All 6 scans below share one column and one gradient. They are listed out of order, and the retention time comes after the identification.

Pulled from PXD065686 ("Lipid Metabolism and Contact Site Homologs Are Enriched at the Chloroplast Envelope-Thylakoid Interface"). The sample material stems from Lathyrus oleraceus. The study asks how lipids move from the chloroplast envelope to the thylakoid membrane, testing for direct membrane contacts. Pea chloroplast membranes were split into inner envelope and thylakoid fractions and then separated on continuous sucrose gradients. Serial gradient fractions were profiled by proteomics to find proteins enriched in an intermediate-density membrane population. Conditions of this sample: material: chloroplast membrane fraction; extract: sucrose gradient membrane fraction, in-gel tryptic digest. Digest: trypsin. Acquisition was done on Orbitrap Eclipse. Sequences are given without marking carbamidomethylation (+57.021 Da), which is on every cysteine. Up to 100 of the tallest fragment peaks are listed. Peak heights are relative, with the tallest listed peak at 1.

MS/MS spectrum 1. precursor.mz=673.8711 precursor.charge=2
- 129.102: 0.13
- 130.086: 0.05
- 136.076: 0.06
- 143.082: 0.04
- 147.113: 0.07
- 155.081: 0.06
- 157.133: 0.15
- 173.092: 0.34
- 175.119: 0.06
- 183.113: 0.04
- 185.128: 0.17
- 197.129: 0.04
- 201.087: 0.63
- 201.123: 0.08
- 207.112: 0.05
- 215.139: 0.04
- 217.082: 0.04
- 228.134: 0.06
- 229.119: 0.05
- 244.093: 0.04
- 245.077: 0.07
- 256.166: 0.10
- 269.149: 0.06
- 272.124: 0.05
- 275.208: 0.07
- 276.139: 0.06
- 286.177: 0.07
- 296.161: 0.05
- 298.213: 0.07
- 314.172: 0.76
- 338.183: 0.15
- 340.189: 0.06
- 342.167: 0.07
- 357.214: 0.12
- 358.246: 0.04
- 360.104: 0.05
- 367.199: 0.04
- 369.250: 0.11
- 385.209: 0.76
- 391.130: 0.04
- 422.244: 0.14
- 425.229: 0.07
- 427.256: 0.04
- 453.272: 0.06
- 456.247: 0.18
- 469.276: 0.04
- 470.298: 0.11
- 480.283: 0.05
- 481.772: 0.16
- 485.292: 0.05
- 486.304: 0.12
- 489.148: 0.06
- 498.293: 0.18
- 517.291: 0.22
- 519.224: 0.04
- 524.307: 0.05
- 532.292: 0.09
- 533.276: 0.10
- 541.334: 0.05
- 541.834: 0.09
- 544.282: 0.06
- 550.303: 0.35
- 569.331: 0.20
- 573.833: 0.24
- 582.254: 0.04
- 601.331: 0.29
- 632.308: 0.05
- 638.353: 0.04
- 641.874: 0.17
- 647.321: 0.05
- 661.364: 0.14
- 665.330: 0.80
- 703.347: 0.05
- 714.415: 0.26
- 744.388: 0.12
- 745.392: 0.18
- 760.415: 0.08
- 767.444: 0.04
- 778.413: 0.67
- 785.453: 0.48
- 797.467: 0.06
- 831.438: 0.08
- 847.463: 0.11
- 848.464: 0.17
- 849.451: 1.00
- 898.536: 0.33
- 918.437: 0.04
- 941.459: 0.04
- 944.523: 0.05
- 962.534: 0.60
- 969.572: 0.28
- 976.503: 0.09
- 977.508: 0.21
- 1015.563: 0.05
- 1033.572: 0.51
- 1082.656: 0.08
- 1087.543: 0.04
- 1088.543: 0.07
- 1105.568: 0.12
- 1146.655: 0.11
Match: AEIALALN(+0.98)QM(+15.99)KK (0.99)
Peak labels:
129.10 → y1-H2O
130.09 → y1-NH3
147.11 → y1
157.13 → int. IA-CO
173.09 → a2
185.13 → int. IA
201.09 → b2
201.12 → int. LN(+0.98)-CO
229.12 → int. LN(+0.98)
244.09 → int. N(+0.98)Q
256.17 → int. ALA
275.21 → y2
276.14 → int. M(+15.99)K
286.18 → a3
296.16 → b3-H2O
298.21 → int. IAL
314.17 → b3
357.21 → a4
358.25 → y3-CH4SO
367.20 → b4-H2O
369.25 → int. IALA
385.21 → b4
391.13 → int. N(+0.98)QM(+15.99)
422.24 → y3
425.23 → y7 2+
427.26 → int. EIAL
470.30 → a5
480.28 → b5-H2O
481.77 → y8 2+
485.29 → y9-CH4SO 2+
486.30 → y4-CH4SO
498.29 → b5
517.29 → y9 2+
519.22 → int. N(+0.98)QM(+15.99)K
532.29 → y4-H2O
533.28 → y4-NH3
541.33 → a6
541.83 → y10-CH4SO 2+
550.30 → y4
569.33 → b6
573.83 → y10 2+
601.33 → y5-CH4SO
638.35 → y11 2+
641.87 → precursor-CH4SO 2+
665.33 → y5
714.42 → y6-CH4SO
778.41 → y6
785.45 → y7-CH4SO
849.45 → y7
898.54 → y8-CH4SO
962.53 → y8
969.57 → y9-CH4SO
1033.57 → y9
1082.66 → y10-CH4SO
1146.66 → y10
Eluted at 40.8 min

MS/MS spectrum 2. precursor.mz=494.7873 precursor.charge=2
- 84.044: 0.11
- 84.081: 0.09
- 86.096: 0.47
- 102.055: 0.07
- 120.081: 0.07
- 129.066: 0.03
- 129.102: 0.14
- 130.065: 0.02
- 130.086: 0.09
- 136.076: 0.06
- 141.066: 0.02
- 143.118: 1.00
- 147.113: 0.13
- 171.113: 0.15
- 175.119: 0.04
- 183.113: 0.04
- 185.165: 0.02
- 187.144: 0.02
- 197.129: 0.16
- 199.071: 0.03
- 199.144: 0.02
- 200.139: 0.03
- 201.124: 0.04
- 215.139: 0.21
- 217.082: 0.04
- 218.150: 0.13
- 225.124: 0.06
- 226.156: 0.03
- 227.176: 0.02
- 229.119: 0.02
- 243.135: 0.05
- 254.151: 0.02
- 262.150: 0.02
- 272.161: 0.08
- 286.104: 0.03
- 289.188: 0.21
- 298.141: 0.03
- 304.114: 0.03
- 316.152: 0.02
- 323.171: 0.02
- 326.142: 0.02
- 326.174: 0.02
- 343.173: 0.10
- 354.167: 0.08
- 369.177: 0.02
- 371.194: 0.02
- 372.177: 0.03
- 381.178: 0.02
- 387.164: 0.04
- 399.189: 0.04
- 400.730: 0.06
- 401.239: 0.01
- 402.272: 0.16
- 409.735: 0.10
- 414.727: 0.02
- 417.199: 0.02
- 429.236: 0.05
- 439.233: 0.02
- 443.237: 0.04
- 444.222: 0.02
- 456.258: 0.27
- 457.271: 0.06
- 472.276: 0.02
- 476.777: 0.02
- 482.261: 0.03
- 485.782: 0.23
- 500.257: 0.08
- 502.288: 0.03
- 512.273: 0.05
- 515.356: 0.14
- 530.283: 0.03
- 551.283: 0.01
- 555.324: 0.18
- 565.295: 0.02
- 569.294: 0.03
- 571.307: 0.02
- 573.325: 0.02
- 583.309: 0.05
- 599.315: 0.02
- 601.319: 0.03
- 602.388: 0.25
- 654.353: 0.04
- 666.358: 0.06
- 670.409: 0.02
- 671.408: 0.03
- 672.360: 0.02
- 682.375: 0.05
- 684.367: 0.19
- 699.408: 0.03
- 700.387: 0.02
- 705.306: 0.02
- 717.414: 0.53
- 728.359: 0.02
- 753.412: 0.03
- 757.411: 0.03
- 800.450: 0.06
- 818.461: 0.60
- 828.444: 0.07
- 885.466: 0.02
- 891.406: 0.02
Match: GLTN(+0.98)SLLAAK (0.99)
Peak labels:
84.08 → immonium K-NH3
86.10 → immonium L/I
129.10 → y1-H2O
130.09 → y1-NH3
143.12 → a2
147.11 → y1
171.11 → b2
187.14 → int. LT-CO
197.13 → int. LT-H2O
199.07 → int. TN(+0.98)-H2O
200.14 → y2-H2O
201.12 → y2-NH3
215.14 → int. LT
217.08 → int. TN(+0.98)
218.15 → y2
227.18 → int. LL
254.15 → b3-H2O
272.16 → b3
286.10 → int. TN(+0.98)S-H2O
289.19 → y3
298.14 → int. N(+0.98)SL-H2O
304.11 → int. TN(+0.98)S
316.15 → int. N(+0.98)SL
369.18 → b4-H2O
400.73 → y8-H2O 2+
402.27 → y4
409.74 → y8 2+
417.20 → int. LTN(+0.98)S
429.24 → int. N(+0.98)SLL
457.27 → y9-H2O 2+
485.78 → precursor-H2O 2+
515.36 → y5
569.29 → b6-H2O
602.39 → y6
682.38 → b7-H2O
699.41 → y7-H2O
700.39 → b7
717.41 → y7
753.41 → b8-H2O
800.45 → y8-H2O
818.46 → y8
Eluted at 51.4 min

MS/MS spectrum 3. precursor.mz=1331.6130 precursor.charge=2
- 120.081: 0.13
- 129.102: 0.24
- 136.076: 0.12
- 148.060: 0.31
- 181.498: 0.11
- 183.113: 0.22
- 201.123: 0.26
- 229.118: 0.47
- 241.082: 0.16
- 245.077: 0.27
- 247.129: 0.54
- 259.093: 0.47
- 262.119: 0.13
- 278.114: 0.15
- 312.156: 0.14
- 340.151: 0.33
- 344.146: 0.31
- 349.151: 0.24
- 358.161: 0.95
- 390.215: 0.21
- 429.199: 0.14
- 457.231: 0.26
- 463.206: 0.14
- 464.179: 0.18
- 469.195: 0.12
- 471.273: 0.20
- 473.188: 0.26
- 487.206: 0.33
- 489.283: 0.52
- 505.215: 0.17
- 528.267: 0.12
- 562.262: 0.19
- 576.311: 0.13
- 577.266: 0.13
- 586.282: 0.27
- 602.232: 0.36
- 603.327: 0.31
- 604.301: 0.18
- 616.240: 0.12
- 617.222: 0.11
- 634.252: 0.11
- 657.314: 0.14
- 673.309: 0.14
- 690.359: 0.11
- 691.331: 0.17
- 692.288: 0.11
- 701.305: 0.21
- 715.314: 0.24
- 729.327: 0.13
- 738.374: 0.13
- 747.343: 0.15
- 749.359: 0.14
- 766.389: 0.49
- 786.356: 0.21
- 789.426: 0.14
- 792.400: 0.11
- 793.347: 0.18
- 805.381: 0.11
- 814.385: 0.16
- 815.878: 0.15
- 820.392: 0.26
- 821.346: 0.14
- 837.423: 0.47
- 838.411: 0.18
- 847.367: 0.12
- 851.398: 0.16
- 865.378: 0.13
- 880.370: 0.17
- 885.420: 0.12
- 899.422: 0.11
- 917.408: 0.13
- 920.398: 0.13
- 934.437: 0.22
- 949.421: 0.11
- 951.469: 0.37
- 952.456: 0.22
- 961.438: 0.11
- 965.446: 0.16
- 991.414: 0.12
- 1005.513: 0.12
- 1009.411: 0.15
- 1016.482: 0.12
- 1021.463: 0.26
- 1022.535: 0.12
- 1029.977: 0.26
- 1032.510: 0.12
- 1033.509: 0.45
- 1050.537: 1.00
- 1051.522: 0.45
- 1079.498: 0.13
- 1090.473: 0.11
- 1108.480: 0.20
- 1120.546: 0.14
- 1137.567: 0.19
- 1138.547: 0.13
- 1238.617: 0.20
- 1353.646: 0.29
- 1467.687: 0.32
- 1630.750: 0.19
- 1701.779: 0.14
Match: FNKVNYANVSTN(+0.98)NYALDEVEEVE (0.90); else FNKVNYANVSTNN(+0.98)YALDEVEEVE (0.05)
The site of the modification is ambiguous.
Peak labels, assuming the first:
120.08 → immonium F
136.08 → immonium Y
148.06 → y1
229.12 → y2-H2O
241.08 → int. EE-H2O
245.08 → int. DE
247.13 → y2
259.09 → int. EE
262.12 → b2
278.11 → int. NY
344.15 → int. DEV
349.15 → int. NYA
358.16 → y3-H2O
390.22 → b3
429.20 → int. ALDE
457.23 → int. LDEV
464.18 → int. N(+0.98)NYA
471.27 → b4-H2O
473.19 → int. DEVE
487.21 → y4-H2O
489.28 → b4
505.22 → y4
603.33 → b5
715.31 → y6-H2O
749.36 → b6-NH3
766.39 → b6
815.88 → b14 2+
820.39 → b7-NH3
837.42 → b7
851.40 → b15 2+
899.42 → b16-NH3 2+
934.44 → b8-NH3
951.47 → b8
961.44 → y8
965.45 → b17 2+
1021.46 → b18-NH3 2+
1029.98 → b18 2+
1033.51 → b9-NH3
1050.54 → b9
1079.50 → b19 2+
1120.55 → b10-NH3
1137.57 → b10
1238.62 → b11
1353.65 → b12
1467.69 → b13
1630.75 → b14
1701.78 → b15
Eluted at 83.9 min

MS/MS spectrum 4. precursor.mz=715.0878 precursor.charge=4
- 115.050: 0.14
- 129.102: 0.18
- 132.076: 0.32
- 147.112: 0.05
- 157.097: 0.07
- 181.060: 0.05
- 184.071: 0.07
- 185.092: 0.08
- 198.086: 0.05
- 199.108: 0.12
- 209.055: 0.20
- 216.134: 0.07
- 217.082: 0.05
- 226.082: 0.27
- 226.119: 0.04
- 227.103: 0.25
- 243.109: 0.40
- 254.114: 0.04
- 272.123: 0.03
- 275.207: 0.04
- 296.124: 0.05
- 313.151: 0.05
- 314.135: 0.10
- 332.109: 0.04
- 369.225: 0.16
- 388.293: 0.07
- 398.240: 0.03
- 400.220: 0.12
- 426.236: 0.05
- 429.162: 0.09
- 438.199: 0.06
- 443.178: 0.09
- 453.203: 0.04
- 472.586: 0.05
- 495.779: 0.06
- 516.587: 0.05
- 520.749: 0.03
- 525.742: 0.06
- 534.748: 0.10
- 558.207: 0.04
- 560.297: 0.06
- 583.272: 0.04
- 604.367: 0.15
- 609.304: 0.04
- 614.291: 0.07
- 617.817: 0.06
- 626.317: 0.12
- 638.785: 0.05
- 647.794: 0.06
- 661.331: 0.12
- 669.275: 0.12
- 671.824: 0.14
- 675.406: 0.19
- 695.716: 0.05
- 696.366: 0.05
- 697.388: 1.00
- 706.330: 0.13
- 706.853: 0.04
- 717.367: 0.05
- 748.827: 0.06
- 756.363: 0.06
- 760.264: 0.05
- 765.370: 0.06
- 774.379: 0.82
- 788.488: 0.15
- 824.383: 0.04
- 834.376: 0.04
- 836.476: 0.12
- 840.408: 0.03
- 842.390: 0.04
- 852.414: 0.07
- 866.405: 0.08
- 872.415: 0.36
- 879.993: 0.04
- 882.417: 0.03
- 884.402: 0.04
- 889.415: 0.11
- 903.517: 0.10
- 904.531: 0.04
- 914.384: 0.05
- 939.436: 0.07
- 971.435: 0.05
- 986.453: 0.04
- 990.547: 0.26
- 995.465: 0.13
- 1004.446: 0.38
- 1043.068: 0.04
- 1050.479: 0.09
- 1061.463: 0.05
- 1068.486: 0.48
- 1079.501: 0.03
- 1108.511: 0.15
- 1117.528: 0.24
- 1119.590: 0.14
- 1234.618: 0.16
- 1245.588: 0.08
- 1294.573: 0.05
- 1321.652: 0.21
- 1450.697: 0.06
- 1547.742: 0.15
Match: NQPSSKPEPESEPESN(+0.98)ESDLASELKK (0.99)
Peak labels:
129.10 → y1-H2O
147.11 → y1
226.08 → b2-NH3
243.11 → b2
254.11 → int. PSS-H2O
272.12 → int. PSS
275.21 → y2
296.12 → int. PES-H2O
313.15 → b6-NH3 2+
314.14 → int. PES
332.11 → int. ESN(+0.98)
388.29 → y3
400.22 → int. PSSK
429.16 → int. PESN(+0.98)
443.18 → int. EPES
453.20 → int. PEPE
495.78 → y9 2+
516.59 → y14 3+
558.21 → int. PESN(+0.98)E
560.30 → y10 2+
604.37 → y5
609.30 → y11-NH3 2+
617.82 → y11 2+
626.32 → int. PSSKPE
661.33 → y12 2+
669.28 → int. PEPESE
675.41 → y6
765.37 → y14-H2O 2+
774.38 → y14 2+
788.49 → y7
872.42 → y24 3+
882.42 → y16 2+
903.52 → y8
986.45 → y18-H2O 2+
990.55 → y9
995.47 → y18 2+
1108.51 → y20 2+
1119.59 → y10
1234.62 → y11
1321.65 → y12
1450.70 → y13
1547.74 → y14
Eluted at 46.1 min

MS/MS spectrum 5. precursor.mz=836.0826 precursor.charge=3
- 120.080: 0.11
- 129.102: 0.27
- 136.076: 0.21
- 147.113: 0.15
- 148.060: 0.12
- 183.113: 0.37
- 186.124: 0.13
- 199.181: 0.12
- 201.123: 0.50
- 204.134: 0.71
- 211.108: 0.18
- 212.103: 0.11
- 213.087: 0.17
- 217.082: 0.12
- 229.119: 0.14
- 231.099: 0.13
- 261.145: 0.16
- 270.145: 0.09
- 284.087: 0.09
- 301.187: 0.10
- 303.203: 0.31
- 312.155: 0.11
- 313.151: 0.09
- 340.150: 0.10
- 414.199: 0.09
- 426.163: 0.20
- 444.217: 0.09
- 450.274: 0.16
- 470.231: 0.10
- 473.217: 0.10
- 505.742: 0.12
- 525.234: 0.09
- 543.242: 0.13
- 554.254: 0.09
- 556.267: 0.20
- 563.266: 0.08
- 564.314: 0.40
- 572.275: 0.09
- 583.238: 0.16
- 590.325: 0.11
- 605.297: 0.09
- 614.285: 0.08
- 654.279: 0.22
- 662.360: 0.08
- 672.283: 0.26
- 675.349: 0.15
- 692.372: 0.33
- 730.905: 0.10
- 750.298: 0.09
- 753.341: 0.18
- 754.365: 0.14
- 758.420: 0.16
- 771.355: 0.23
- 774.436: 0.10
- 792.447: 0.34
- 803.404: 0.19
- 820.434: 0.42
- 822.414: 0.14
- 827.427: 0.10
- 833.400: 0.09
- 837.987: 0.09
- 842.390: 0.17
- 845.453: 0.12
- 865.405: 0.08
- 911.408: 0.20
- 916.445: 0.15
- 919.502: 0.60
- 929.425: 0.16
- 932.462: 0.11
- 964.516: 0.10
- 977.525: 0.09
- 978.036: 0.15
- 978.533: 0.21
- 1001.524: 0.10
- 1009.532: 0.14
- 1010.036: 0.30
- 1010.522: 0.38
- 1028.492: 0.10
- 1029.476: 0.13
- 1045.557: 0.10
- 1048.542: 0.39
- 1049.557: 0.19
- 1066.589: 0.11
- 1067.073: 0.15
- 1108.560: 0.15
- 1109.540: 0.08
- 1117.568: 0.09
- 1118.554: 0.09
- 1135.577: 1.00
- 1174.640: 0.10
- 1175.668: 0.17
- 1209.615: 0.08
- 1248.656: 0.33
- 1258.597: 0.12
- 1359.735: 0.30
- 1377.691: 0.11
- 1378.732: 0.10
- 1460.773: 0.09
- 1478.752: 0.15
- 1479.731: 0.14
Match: EVEN(+0.98)GAAVASVTEISEVQQNFVGK (0.95)
Peak labels:
120.08 → immonium F
129.10 → y1-H2O
147.11 → y1
186.12 → y2-H2O
201.12 → a2
204.13 → y2
211.11 → b2-H2O
213.09 → int. TE-H2O
217.08 → int. SE
229.12 → b2
231.10 → int. TE
303.20 → y3
340.15 → b3-H2O
450.27 → y4
564.31 → y5
583.24 → b6-H2O
654.28 → b7-H2O
672.28 → b7
675.35 → y6-NH3
692.37 → y6
753.34 → b8-H2O
771.36 → b8
803.40 → y7-NH3
820.43 → y7
842.39 → b9
911.41 → b10-H2O
919.50 → y8
929.43 → b10
1028.49 → b11
1048.54 → y9
1117.57 → y10-H2O
1118.55 → y10-NH3
1135.58 → y10
1248.66 → y11
1258.60 → b13
1377.69 → y12
1478.75 → y13
Eluted at 91.6 min

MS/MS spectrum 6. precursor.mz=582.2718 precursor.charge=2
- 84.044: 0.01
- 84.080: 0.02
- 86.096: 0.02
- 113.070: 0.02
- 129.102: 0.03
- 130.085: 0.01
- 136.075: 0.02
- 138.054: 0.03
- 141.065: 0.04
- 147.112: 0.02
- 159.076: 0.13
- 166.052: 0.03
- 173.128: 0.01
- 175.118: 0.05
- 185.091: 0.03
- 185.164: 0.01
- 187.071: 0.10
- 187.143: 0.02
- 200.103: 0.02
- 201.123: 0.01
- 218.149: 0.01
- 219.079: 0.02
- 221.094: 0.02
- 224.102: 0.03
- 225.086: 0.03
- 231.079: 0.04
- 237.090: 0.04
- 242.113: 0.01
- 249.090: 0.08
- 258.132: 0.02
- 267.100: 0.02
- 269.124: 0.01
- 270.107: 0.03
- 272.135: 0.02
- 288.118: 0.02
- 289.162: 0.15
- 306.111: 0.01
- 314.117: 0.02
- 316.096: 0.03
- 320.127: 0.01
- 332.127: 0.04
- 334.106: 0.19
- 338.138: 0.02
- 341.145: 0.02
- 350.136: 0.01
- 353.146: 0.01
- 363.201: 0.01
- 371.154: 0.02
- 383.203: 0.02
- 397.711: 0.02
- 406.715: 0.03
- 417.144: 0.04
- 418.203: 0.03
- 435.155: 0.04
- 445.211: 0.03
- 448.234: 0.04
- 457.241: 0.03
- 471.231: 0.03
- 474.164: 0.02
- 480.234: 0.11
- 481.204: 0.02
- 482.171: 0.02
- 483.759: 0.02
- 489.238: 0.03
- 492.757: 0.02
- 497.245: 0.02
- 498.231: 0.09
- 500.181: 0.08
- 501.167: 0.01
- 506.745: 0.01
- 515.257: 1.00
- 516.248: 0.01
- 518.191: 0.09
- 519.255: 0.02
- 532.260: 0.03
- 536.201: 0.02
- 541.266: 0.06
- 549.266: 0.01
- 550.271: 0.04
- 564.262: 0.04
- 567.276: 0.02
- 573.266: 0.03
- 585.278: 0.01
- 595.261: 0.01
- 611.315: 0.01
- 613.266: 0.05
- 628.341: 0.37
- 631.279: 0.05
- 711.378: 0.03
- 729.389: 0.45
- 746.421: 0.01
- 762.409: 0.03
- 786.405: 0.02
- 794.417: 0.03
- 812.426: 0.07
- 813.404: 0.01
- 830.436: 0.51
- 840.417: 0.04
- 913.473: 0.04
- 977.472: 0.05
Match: N(+0.98)AM(+15.99)TTLPENR (0.99)
Peak labels:
84.04 → immonium E-H2O
86.10 → immonium L/I
159.08 → a2
175.12 → y1
187.07 → b2
219.08 → int. AM(+15.99)
221.09 → int. M(+15.99)T-CO
231.08 → int. M(+15.99)T-H2O
249.09 → int. M(+15.99)T
270.11 → b3-CH4SO
272.14 → y2-NH3
289.16 → y2
306.11 → a3
316.10 → b3-H2O
320.13 → int. AM(+15.99)T
332.13 → int. M(+15.99)TT-H2O
334.11 → b3
341.15 → int. PEN
350.14 → int. M(+15.99)TT
371.15 → b4-CH4SO
406.72 → y7-H2O 2+
417.14 → b4-H2O
418.20 → y3
435.16 → b4
457.24 → y8-CH4SO 2+
480.23 → y8-H2O 2+
489.24 → y8 2+
497.25 → y4-H2O
498.23 → y4-NH3
515.26 → y4
516.25 → y9-NH3 2+
518.19 → b5-H2O
536.20 → b5
550.27 → precursor-CH4SO 2+
573.27 → precursor-H2O 2+
611.32 → y5-NH3
628.34 → y5
631.28 → b6-H2O
711.38 → y6-H2O
729.39 → y6
812.43 → y7-H2O
813.40 → y7-NH3
830.44 → y7
913.47 → y8-CH4SO
977.47 → y8
Eluted at 25.2 min